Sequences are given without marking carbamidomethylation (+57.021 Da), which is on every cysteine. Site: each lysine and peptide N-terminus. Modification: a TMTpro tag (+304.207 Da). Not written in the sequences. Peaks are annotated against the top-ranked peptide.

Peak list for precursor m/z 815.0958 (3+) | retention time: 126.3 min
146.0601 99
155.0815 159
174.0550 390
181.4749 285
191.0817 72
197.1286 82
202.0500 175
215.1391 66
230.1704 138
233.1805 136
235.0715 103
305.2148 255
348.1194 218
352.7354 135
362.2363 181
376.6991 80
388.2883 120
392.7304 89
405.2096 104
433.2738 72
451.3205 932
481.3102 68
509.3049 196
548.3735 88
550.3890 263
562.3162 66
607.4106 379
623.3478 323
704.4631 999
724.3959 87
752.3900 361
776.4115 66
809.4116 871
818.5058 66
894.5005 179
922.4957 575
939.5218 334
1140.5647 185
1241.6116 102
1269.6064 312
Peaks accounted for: y1 = 451.32 | y2 = 550.39 | y3 = 607.41 | y4 = 704.46 | y4++ = 352.74 | y5 = 818.51 | b1 = 362.24 | b2 = 509.30 | b3 = 623.35 | b4 = 752.39 | b5 = 809.41 | b6 = 922.50 | b7 = 1140.56 | b8 = 1269.61 | a2 = 481.31 | a4 = 724.40 | a6 = 894.50 | a8 = 1241.61 | internal PG = 155.08 | internal W(+31.99)E = 348.12 | whole tag = 305.21
Rank 1: GFNEGLW(+31.99)EIENNPGVK (prob. 0.90)
Chemical formula: C97[13C]14H169N23[15N]4O34
Precursor mass error: -0.8 ppm
Backbone bonds with an ion: 13 of 15
Residues the ladder does not order: I9-N11

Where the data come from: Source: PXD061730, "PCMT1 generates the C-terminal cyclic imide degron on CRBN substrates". The study's record names Homo sapiens and Mus musculus. Sample details: run type: fraction series; material: hippocampus; tmt channels: wild type and Crbn knockout mice (4 each); fraction: 7. Proteolytic enzyme: trypsin. Tandem mass spectra were obtained on Orbitrap Eclipse by means of HCD fragmentation.